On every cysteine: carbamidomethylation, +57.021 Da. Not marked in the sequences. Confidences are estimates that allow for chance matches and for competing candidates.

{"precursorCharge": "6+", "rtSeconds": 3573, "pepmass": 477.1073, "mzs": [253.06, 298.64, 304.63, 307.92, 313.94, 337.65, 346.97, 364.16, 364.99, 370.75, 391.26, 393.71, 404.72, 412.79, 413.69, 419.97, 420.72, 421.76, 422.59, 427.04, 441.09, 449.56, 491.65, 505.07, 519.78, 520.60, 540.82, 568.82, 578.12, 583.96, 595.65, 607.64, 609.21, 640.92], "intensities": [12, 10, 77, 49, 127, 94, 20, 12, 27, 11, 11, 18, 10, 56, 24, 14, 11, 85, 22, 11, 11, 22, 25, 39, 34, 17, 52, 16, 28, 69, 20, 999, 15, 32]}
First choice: DKKAKIASPVAEYVEKTTPGEKKVLQ (confidence 0.90)
Mods: none; Molecular formula: C128H217N33O40; Error: +1.4 ppm; Backbone bonds with an ion: 2 of 25; From protein: Valine--tRNA ligase (vas2, O75005); Location: 62-87; Measured neutral mass: 2856.600 Da; Residues the ladder does not order: D1-S8, P9-V10, A11-Q26
Fragment matches: 607.64: y16+++, 421.76: b8++, 519.78: b10++

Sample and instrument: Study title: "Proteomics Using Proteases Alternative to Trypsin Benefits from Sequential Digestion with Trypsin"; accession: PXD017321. Derived from Schizosaccharomyces pombe OY26. Sample conditions: strain: oy26; material: whole cell lysate; extract: in-gel digest with AspN. enzyme=Asp-N. Mass spectrometer: LTQ Orbitrap Elite. Fragmentation method: CID. The fragment scans are low resolution (about ±0.5 m/z).